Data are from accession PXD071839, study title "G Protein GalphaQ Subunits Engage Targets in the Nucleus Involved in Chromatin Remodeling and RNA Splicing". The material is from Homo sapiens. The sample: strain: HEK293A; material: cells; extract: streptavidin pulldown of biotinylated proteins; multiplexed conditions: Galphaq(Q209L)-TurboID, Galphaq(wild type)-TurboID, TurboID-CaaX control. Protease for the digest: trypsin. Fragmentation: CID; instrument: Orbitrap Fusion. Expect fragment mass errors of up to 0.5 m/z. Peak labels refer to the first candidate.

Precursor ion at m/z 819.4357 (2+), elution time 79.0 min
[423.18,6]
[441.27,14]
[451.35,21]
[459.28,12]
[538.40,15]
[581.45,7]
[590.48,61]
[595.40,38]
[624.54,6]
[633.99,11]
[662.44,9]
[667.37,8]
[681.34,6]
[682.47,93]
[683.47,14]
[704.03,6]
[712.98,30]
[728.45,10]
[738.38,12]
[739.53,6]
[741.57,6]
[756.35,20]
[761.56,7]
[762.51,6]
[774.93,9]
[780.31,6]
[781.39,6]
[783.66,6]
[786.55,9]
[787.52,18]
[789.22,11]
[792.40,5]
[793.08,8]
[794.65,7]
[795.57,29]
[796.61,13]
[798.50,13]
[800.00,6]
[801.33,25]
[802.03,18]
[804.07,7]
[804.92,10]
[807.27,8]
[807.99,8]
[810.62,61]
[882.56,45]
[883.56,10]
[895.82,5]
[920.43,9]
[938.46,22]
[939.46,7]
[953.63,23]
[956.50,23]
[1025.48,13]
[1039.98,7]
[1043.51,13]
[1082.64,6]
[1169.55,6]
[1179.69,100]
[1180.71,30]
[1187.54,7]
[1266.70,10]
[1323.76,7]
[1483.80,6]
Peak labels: 451.35 (y1) | 538.40 (y2) | 595.40 (y3) | 682.47 (y4) | 795.57 (y5) | 882.56 (y6) | 953.63 (y7) | 1179.69 (y9) | 590.48 (y9 2+) | 1266.70 (y10) | 633.99 (y10 2+) | 1323.76 (y11) | 662.44 (y11 2+) | 712.98 (y12 2+) | 459.28 (b6) | 756.35 (b9) | 956.50 (b11) | 1043.51 (b12) | 1187.54 (b14) | 581.45 (y9-H2O 2+) | 704.03 (y12-H2O 2+) | 441.27 (b6-H2O) | 667.37 (b8-H2O) | 738.38 (b9-H2O) | 938.46 (b11-H2O) | 1025.48 (b12-H2O) | 1169.55 (b14-H2O) | 810.62 (precursor-H2O 2+) | 683.47 (y4 isotope) | 739.53 (b9-H2O isotope) | 796.61 (y5 isotope) | 883.56 (y6 isotope) | 939.46 (b11-H2O isotope) | 1180.71 (y9 isotope)
Candidates, best first:
#1 GGVTGSPEASISGSK(+304.21), very strong
Modified residues: a TMTpro tag on K15; Monoisotopic mass: 1636.8593 Da; Error: -1.5 ppm; Matched intensity: 75%; Bonds covered: 11 of 14; Protein: Neuroblast differentiation-associated protein AHNAK (AHNAK, Q09666); Protein positions: 5726-5740; Taxon: Homo sapiens; Observed mass: 1636.857 Da